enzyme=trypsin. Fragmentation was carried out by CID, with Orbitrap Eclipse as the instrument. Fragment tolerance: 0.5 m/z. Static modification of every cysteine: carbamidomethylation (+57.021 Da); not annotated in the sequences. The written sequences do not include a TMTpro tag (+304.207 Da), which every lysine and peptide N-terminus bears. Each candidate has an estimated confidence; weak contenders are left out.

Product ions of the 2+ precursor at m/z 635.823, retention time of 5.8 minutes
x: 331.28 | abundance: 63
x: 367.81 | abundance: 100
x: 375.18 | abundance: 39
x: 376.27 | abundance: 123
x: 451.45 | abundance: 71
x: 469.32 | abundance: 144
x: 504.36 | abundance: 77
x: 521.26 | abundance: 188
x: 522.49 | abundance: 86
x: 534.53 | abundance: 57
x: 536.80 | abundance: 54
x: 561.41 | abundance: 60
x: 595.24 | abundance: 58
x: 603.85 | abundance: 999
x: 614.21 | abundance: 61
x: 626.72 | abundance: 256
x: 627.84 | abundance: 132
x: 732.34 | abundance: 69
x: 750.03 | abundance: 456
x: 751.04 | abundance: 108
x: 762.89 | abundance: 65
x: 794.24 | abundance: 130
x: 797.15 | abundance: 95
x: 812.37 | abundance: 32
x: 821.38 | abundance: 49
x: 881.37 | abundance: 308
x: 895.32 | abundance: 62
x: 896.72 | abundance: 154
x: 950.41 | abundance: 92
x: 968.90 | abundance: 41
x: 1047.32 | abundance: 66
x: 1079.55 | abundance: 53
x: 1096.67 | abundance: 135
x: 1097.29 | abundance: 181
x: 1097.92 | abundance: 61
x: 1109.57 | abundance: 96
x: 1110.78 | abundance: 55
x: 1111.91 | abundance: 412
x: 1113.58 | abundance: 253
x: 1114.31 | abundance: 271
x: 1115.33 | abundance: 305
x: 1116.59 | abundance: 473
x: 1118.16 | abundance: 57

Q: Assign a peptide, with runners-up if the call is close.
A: ATGSEMSQR (prob. 0.99)

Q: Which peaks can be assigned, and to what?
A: 376.27 = b1; 521.26 = y4; 534.53 = b3; 626.72 = precursor-H2O 2+; 732.34 = b5-H2O; 794.24 = y7; 881.37 = b6; 895.32 = y8; 950.41 = b7-H2O; 1079.55 = b8-NH3; 1096.67 = b8

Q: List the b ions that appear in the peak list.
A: b1, b3, b6 and b8.

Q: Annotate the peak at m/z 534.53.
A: m/z 534.53 is identified as b3, representing the first 3 residues (ATG), charge 1+.

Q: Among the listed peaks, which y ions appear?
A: y4, y7 and y8.